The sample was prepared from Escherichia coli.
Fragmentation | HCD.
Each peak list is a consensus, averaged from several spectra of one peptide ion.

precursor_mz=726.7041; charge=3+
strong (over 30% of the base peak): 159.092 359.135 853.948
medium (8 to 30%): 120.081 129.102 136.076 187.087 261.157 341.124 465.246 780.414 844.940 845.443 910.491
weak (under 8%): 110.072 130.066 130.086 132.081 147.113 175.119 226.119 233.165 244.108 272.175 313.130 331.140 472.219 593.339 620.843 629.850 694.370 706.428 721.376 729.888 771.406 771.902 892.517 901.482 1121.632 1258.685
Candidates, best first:
1) DGWLFTAEHTQSVLKGFNK, 0.99
Mods: none
Molecular formula: C100H148N26O29
Backbone bonds with an ion: 13 of 18
Protein match: Maltoporin (lamB, P02943)
Position in protein: 236-254
Species: Escherichia coli
Matched peaks: 110.072 (imm H) | 120.081 (imm F) | 129.102 (y1-H2O) | 130.086 (y1-NH3) | 147.113 (y1) | 159.092 (imm W) | 244.108 (internal GW) | 261.157 (y2) | 331.140 (a3) | 341.124 (b3-H2O) | 359.135 (b3) | 465.246 (y4) | 472.219 (b4) | 593.339 (y5) | 620.843 (y11-H2O++) | 629.850 (y11++) | 694.370 (y12++) | 706.428 (y6) | 721.376 (y13-NH3++) | 729.888 (y13++) | 771.406 (y14-H2O++) | 771.902 (y14-NH3++) | 780.414 (y14++) | 844.940 (y15-H2O++) | 845.443 (y15-H2O++ M+1) | 853.948 (y15++) | 892.517 (y8) | 901.482 (y16-H2O++) | 910.491 (y16++) | 1121.632 (y10) | 1258.685 (y11)